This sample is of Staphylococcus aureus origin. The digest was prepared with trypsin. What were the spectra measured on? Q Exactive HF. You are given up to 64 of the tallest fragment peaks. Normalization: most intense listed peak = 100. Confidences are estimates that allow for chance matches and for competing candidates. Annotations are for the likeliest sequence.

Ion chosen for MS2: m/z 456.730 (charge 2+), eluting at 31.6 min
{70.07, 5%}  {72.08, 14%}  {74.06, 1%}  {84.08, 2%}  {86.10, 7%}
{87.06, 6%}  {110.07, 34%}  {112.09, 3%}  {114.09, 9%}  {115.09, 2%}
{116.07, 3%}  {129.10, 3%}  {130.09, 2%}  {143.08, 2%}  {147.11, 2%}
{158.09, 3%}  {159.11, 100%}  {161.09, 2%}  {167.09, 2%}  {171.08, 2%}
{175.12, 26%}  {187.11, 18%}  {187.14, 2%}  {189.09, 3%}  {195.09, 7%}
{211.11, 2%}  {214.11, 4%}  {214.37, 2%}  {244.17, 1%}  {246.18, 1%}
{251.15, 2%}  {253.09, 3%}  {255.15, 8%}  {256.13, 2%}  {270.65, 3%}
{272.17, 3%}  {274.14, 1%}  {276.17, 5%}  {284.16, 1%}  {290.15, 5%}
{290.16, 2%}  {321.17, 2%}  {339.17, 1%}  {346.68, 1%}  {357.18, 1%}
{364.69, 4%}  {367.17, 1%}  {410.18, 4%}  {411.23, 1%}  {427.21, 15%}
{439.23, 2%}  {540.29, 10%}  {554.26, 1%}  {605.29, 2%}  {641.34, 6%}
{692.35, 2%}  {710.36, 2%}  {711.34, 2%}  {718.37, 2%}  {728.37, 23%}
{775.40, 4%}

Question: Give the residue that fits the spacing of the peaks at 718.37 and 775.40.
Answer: A residue mass of 57.02, that of glycine (G), matches the observed gap of 57.03.

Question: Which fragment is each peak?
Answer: y1 at 175.12 | y2 at 276.17 | y5 at 605.29 | y6 at 718.37 | y7 at 775.40 | b2 at 195.09 | y1-NH3 at 158.09 | b3-H2O at 290.16 | a2 at 167.09 | Imm-T at 74.06 | Imm-L/I at 86.10 | Imm-H at 110.07 | Imm-R-NH3 at 112.09

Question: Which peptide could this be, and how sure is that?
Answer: HGLAEETR
How sure: 0.99

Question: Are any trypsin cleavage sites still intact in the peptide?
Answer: None present.

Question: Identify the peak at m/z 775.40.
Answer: The ion observed at m/z 775.40 is y7. It represents the last 7 residues (GLAEETR), charge 1+.